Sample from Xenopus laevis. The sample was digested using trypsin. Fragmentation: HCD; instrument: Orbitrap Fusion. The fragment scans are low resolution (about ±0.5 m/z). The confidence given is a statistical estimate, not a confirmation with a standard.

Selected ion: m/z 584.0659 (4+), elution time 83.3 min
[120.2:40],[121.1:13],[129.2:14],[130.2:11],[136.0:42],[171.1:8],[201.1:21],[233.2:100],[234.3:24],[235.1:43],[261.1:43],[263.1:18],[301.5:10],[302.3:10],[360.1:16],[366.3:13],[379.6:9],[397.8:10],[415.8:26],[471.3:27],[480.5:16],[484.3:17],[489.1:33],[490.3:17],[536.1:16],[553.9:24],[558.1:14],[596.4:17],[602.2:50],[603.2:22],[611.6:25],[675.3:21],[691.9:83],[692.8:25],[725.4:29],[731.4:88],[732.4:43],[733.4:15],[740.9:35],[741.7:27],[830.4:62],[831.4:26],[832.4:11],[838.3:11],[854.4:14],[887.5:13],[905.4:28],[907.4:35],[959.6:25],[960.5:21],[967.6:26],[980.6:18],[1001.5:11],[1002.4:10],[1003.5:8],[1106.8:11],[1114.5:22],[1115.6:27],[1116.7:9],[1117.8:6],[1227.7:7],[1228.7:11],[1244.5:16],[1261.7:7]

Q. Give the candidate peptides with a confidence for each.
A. LFLEGPKIAEEFEVELERGK
Estimated confidence: 99%

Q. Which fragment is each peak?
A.
m/z 120.2: immonium F
m/z 129.2: y1-H2O
m/z 233.2: a2
m/z 261.1: b2
m/z 360.1: y3
m/z 366.3: y6++
m/z 415.8: y7++
m/z 480.5: y8++
m/z 489.1: y4
m/z 553.9: y9++ or y14-H2O+++
m/z 602.2: y5
m/z 603.2: y5 M+1
m/z 691.9: y18+++
m/z 731.4: y6
m/z 732.4: y6 M+1
m/z 740.9: y19+++
m/z 830.4: y7
m/z 831.4: y7 M+1
m/z 887.5: y15++
m/z 959.6: y8
m/z 980.6: y17++
m/z 1106.8: y9
m/z 1227.7: b11

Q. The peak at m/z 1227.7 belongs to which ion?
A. Ion b11 is the peak at m/z 1227.7: the first 11 residues (LFLEGPKIAEE), charge 1+.

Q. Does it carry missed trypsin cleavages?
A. The number of missed sites is 2: after K7 and R18.